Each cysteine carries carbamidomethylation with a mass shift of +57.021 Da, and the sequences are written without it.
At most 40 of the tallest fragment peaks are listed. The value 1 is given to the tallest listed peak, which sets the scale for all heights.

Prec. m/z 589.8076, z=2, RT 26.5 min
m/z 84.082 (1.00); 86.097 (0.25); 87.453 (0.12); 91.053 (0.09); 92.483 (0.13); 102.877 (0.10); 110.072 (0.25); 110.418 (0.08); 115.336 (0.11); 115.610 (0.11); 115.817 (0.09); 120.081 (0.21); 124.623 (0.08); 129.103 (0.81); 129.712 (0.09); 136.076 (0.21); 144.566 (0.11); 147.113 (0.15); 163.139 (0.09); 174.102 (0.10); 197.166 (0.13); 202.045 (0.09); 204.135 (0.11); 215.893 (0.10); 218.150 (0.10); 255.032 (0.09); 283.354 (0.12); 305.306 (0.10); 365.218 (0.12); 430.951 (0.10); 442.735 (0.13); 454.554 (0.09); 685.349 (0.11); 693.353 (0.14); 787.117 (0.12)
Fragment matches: Imm-K-NH3 84.082, Imm-L/I 86.097, Imm-F 120.081, y1-H2O 129.103, y1 147.113, y2 218.150, y3 365.218, b6 685.349, y6 693.353
Peptide call: KLEDAQEFAK (99%)
Mass error: +2.3 ppm
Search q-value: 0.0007
Taxon: Dicentrarchus labrax
Stretches of unproven order: K1-D4, A5-Q6

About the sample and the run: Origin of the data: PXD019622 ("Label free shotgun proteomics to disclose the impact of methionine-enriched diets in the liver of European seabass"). The specimen is from Dicentrarchus labrax. Conditions of this sample: material: liver; time: 85 days of feeding. Proteins were proteolysed with trypsin. The mass spectrometer was Q Exactive.